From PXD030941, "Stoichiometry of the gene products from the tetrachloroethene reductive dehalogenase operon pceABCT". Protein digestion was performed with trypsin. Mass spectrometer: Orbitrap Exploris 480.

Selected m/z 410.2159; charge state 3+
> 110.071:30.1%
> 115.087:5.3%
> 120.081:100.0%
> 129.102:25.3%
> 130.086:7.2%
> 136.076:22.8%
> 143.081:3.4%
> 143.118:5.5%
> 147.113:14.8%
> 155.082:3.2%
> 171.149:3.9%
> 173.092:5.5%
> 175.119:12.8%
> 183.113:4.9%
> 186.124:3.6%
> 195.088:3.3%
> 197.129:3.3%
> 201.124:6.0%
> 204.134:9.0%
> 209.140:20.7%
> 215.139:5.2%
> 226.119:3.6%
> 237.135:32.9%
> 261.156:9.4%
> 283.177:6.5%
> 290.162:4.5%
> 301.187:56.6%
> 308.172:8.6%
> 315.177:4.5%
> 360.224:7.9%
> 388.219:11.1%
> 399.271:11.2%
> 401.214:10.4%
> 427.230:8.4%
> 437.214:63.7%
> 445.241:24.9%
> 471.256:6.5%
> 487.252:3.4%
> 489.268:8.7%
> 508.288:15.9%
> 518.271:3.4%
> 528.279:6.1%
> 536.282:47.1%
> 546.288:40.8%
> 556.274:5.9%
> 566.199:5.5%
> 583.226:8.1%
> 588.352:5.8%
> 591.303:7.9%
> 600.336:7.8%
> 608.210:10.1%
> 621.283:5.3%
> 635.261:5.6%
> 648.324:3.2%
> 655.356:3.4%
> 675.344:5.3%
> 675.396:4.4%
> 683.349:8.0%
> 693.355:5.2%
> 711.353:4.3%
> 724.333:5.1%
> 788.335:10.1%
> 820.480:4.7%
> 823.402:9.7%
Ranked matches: {"HVAEVFTGSPGK": "99%"}
Formula: C55H85N15O17 | Theoretical neutral mass: 1227.6248 Da | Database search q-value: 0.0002 | Measured neutral mass: 1227.626 Da | Peptide ends: one end was not made by the enzyme | Residues the ladder does not order: H1-V2
Identified fragments:
- 147.113: y(1) +K
- 204.134: y(2) +G
- 301.187: y(3) +P
- 388.219: y(4) +S
- 445.241: y(5) +G
- 546.288: y(6) +T
- 693.355: y(7) +F
- 237.135: b(2) +HV
- 308.172: b(3) +A
- 437.214: b(4) +E
- 536.282: b(5) +V
- 683.349: b(6) +F
- 129.102: y(1)-H2O
- 130.086: y(1)-NH3
- 186.124: y(2)-H2O
- 283.177: y(3)-H2O
- 427.230: y(5)-H2O
- 528.279: y(6)-H2O
- 675.344: y(7)-H2O
- 290.162: b(3)-H2O
- 518.271: b(5)-H2O
- 209.140: a(2)
- 508.288: a(5)
- 655.356: a(6)
- 155.082: internal PG
- 110.071: imm H
- 120.081: imm F